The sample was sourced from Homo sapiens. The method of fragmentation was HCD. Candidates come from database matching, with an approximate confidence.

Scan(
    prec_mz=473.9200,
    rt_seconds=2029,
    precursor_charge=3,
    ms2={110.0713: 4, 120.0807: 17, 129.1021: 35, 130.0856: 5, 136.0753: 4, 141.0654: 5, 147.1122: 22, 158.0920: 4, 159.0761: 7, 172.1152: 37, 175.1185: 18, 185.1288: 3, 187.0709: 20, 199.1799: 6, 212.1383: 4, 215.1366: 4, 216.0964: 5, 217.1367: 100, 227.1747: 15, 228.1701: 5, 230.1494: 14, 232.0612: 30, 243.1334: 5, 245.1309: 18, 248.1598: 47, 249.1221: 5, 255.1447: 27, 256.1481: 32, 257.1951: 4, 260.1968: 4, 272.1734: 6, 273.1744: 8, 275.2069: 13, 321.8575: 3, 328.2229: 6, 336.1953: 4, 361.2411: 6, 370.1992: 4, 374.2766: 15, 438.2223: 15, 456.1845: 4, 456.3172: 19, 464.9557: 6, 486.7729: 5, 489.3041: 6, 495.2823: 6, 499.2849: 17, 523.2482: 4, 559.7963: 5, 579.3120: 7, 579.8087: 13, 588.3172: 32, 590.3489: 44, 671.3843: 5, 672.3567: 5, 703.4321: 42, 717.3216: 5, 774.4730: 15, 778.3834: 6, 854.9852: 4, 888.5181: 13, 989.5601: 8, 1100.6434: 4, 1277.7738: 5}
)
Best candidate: MIGETNALTDVKK
Estimated confidence: confident
Next best: none
Modified residues: none
Calculated monoisotopic mass: 1418.7439 Da
Mass error: -4.0 ppm
Matched intensity: 52%
Protein: Tektin-3 (TEKT3, Q9BXF9)
Location: 167-179
Measured neutral mass: 1418.738 Da
Stretches of unproven order: M1-I2, G3-E4
Matched peaks:
mz,ion
129.1021,y1-H2O
130.0856,y1-NH3
147.1122,y1
159.0761,int GE-CO
185.1288,int AL
187.0709,int GE
215.1366,int LT
216.0964,int TN
217.1367,a2
228.1701,int VK
245.1309,b2
257.1951,y2-H2O
275.2069,y2
374.2766,y3
486.7729,y9-NH3++
489.3041,y4
495.2823,y9++
579.3120,y11-H2O++
579.8087,y11-NH3++
588.3172,y11++
590.3489,y5
703.4321,y6
717.3216,b7
774.4730,y7
888.5181,y8
989.5601,y9